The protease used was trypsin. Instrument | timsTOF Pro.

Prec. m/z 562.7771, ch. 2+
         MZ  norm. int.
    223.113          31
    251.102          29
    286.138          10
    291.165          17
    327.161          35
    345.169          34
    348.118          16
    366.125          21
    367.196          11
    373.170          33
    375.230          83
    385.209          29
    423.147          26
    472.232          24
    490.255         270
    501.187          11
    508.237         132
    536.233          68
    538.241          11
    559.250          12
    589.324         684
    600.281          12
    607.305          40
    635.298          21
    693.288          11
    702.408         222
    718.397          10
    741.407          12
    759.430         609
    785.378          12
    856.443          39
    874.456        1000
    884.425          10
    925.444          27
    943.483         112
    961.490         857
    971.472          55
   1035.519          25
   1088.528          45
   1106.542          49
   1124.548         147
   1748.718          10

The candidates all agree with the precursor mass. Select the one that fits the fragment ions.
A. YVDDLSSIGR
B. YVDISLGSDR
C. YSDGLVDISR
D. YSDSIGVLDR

C

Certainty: secure, 99%
Peak labels: y3 (375.230), y4 (490.255), y5 (589.324), y6 (702.408), y7 (759.430), y8 (874.456), y9 (961.490), b2 (251.102), b3 (366.125), b4 (423.147), b5 (536.233), b6 (635.298), y7-H2O (741.407), y8-H2O (856.443), y9-H2O (943.483), b3-H2O (348.118), a5 (508.237), a6 (607.305), parent (1124.548), DGL internal (286.138), SDGL internal (373.170)